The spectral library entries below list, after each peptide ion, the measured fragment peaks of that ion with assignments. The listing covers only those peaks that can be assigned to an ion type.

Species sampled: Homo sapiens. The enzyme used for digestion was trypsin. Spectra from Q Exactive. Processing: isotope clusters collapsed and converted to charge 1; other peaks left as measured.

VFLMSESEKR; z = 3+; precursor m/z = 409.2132
	(120.081,90) <imm(F)>
	(175.119,33) <y1>
	(217.136,31) <int. LM-CO>
	(219.149,46) <a2>
	(233.165,17) <int. FL-CO>
	(245.132,6) <int. LM>
	(247.142,6) <b2>
	(261.159,8) <int. FL>
	(368.187,7) <y6++>
	(563.779,17) <y9++>
	(735.363,100) <y6>
	(866.402,52) <y7>
	(979.487,23) <y8>
How sure: 0.99

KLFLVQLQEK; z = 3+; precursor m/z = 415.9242
	(101.071,37) <imm(Q)>
	(120.081,41) <imm(F)>
	(129.102,13) <y1-H2O>
	(147.113,12) <y1>
	(242.148,6) <int. QL>
	(258.108,5) <int. QE>
	(258.144,9) <y2-H2O>
	(276.155,17) <y2>
	(387.185,29) <y3-NH3>
	(389.253,8) <b3>
	(404.212,4) <y3>
	(474.343,12) <a4>
	(484.329,5) <b4-H2O>
	(502.337,100) <b4>
	(517.299,54) <y4>
	(601.404,30) <b5>
	(627.351,5) <y5-H2O>
	(628.329,63) <y5-NH3>
	(645.354,30) <y5>
How sure: 0.99

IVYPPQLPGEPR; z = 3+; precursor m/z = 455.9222
	(101.071,3) <imm(Q)>
	(136.075,5) <imm(Y)>
	(155.081,3) <int. PG>
	(175.119,5) <y1>
	(185.165,10) <a2>
	(213.159,4) <b2>
	(226.118,9) <int. PQ>
	(233.128,2) <int. YP-CO>
	(261.122,2) <int. YP>
	(272.171,21) <y2>
	(284.124,1) <int. PGE>
	(323.170,15) <int. PPQ>
	(436.254,7) <int. PPQL>
	(458.235,12) <y4>
	(473.275,8) <b4>
	(486.233,5) <int. YPPQ>
	(538.264,1) <y5-NH3>
	(555.287,100) <y5>
	(668.368,2) <y6>
	(698.387,8) <b6>
	(893.483,2) <y8>
	(990.530,7) <y9>
How sure: 0.99